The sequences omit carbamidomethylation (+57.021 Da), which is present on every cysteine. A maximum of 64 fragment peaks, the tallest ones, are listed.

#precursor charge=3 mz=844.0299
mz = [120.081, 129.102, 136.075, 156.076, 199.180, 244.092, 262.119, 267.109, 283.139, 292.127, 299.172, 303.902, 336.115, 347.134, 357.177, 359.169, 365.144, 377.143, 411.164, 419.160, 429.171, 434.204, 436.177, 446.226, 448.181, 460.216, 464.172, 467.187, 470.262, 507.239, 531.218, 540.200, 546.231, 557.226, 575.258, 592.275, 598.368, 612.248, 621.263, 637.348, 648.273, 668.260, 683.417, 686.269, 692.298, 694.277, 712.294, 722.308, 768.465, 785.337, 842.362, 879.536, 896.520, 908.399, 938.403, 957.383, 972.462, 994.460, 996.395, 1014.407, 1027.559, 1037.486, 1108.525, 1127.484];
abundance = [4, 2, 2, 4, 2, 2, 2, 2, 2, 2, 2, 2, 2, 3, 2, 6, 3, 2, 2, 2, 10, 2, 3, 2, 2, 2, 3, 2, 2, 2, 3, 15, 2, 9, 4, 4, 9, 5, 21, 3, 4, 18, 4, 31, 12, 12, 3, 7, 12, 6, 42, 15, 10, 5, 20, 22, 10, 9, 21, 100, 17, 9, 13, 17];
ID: GDGYAFTPFNFDAIGDGVEQGSEH
Estimated confidence: highly likely, 90%
Modifications: none
Elemental formula: C112H152N28O40
Theoretical neutral mass: 2529.0721 Da
Intensity explained: 71%
Backbone bonds with an ion: 11 of 23
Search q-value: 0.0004
Protein: V-type proton ATPase subunit a (PPAR00522_LOCUS17434, A0A7S0VAI9)
Precursor neutral mass: 2529.068 Da
Stretches of unproven order: G1-A5, F6-T7, P8-A13, G21-E23
Interpreted peaks: 156.076 y(1), 429.171 y(4), 557.226 y(5), 686.269 y(6), 785.337 y(7), 842.362 y(8), 957.383 y(9), 1014.407 y(10), 1127.484 y(11), 464.172 b(5), 712.294 b(7), 267.109 y(2)-H2O, 411.164 y(4)-H2O, 540.200 y(5)-NH3, 668.260 y(6)-H2O, 996.395 y(10)-H2O, 648.273 y(13)-H2O^2, 722.308 y(14)-NH3^2, 694.277 b(7)-H2O, 938.403 b(9)-H2O, 436.177 a(5), 262.119 FN internal, 292.127 GYA internal, 336.115 DGY internal, 357.177 VEQ internal, 359.169 PFN internal, 377.143 NFD internal, 448.181 NFDA internal, 460.216 TPFN internal, 621.263 PFNFD internal, 692.298 PFNFDA internal, 120.081 immonium F, 136.075 immonium Y

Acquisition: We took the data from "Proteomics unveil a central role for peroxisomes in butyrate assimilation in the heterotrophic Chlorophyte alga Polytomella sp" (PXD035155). Biological source: Polytomella sp. SAG 198.80. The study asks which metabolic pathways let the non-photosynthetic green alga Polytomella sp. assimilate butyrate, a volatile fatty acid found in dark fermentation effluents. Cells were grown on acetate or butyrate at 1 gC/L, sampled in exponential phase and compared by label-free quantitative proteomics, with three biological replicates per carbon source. Recorded for this sample: strain: SAG 198.80; material: cells; medium: HAP medium with acetate (1 gC/L); time: exponential growth phase. Proteins were proteolysed with trypsin. For these measurements the instrument was Q Exactive HF.